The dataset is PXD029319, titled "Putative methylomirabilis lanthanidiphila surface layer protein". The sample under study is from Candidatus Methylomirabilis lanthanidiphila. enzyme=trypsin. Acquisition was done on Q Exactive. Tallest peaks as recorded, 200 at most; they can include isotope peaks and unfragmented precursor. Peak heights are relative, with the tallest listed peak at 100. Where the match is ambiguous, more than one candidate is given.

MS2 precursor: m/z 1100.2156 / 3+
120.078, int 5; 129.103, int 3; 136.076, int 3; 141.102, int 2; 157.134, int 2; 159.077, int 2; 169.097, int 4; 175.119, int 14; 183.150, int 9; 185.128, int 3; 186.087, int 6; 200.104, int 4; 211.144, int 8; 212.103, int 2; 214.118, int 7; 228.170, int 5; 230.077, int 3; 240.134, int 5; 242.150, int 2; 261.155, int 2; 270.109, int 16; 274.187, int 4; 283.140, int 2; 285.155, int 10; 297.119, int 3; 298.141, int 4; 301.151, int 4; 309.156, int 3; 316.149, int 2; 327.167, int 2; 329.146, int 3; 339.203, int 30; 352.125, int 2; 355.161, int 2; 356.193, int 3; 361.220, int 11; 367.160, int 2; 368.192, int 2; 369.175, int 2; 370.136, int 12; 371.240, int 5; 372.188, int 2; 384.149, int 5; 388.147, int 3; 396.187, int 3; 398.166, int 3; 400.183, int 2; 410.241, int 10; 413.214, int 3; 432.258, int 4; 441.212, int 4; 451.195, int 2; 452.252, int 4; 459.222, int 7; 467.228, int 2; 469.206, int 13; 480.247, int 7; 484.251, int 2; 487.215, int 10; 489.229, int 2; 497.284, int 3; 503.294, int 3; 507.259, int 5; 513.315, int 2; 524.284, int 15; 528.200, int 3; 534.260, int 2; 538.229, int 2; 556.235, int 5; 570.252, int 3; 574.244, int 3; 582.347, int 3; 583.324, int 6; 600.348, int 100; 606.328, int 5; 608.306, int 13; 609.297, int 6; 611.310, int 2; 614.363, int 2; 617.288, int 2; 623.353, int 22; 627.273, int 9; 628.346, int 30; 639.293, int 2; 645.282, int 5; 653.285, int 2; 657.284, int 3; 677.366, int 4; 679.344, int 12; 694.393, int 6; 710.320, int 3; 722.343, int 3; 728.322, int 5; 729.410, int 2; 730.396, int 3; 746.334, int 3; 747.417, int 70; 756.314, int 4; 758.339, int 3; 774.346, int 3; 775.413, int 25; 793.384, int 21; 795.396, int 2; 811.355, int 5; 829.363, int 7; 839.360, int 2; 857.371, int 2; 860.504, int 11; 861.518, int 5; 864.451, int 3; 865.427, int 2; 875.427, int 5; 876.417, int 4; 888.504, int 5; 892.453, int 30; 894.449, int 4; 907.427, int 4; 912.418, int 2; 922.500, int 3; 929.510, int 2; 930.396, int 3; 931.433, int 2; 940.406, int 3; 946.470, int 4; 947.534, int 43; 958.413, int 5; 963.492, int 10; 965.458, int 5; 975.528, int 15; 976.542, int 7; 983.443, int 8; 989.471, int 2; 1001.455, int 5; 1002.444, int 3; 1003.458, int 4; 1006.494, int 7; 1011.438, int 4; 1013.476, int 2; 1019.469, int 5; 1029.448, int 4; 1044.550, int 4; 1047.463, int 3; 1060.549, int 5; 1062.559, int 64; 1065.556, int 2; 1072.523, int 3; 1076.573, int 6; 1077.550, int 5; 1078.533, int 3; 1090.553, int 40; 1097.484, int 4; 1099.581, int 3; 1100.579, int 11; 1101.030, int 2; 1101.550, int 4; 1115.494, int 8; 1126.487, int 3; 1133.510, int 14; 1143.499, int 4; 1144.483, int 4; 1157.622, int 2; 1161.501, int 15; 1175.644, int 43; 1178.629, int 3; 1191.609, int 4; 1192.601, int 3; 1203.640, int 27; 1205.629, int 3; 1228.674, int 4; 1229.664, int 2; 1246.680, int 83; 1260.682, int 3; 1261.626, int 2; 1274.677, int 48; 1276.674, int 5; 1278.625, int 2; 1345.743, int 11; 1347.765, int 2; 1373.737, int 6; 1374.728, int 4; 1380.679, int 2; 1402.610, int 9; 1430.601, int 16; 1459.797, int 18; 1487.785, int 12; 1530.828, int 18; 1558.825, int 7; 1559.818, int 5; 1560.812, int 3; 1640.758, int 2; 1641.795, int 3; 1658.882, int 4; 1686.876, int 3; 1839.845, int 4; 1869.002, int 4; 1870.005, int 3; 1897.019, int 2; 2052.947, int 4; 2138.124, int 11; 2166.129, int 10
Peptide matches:
1) SADGGVSATTT[Formyl]ANPGDPLQANVAIDSLFPAASVR: 75%
2) SADGGVSATT[Formyl]TANPGDPLQANVAIDSLFPAASVR: 10%
3) something unlisted: 15%
Source protein: IPTL-CTERM protein sorting domain-containing protein (MELA_00855, A0A564ZIL9); Residues: 74-107
Marked peaks (top candidate): 120.078 = imm(F) | 141.102 = int(PA-CO) | 157.134 = int(AI-CO) | 159.077 = b2 | 169.097 = int(PA) | 175.119 = y1 | 183.150 = int(PL-CO) | 185.128 = int(AI) | 186.087 = int(AN) | 200.104 = int(QA) | 211.144 = int(PL) | 212.103 = int(NP) | 214.118 = int(NV) | 230.077 = int(DGG) | 240.134 = int(PAA) | 242.150 = int(LQ) | 270.109 = int(PGD) | 274.187 = y2 | 283.140 = int(ANP) | 285.155 = int(ANV) | 298.141 = int(IDS-H2O) | 301.151 = int(GGVS) | 316.149 = int(IDS) | 327.167 = int(PAAS) | 329.146 = int(DGGV) | 339.203 = int(PLQ) | 356.193 = int(ANVA) | 361.220 = y3 | 367.160 = int(PGDP) | 370.136 = b5-H2O | 384.149 = int(NPGD) | 388.147 = b5 | 410.241 = int(PLQA) | 413.214 = int(QANV) | 432.258 = y4 | 459.222 = a6 | 469.206 = b6-H2O | 480.247 = int(PGDPL) | 487.215 = b6 | 503.294 = y5 | 524.284 = int(PLQAN) | 556.235 = b7-H2O | 574.244 = b7 | 583.324 = y6-NH3 | 600.348 = y6 | 608.306 = int(PGDPLQ) | 617.288 = a8 | 623.353 = int(PLQANV) | 627.273 = b8-H2O | 645.282 = b8 | 728.322 = b9-H2O | 729.410 = y7-H2O | 730.396 = y14^2 | 746.334 = b9 | 747.417 = y7 | 829.363 = b10-H2O | 860.504 = y8 | 929.510 = y9-H2O | 947.534 = y9 | 958.413 = b11-H2O | 1019.469 = a12 | 1029.448 = b12-H2O | 1044.550 = y10-H2O | 1047.463 = b12 | 1062.559 = y10 | 1133.510 = a13 | 1143.499 = b13-H2O | 1144.483 = b13-NH3 | 1157.622 = y11-H2O | 1161.501 = b13 | 1175.644 = y11 | 1228.674 = y12-H2O | 1246.680 = y12 | 1345.743 = y13 | 1402.610 = a16 | 1430.601 = b16 | 1459.797 = y14 | 1530.828 = y15 | 1640.758 = b18 | 1658.882 = y16 | 1839.845 = b20 | 2052.947 = b22 | 2138.124 = y21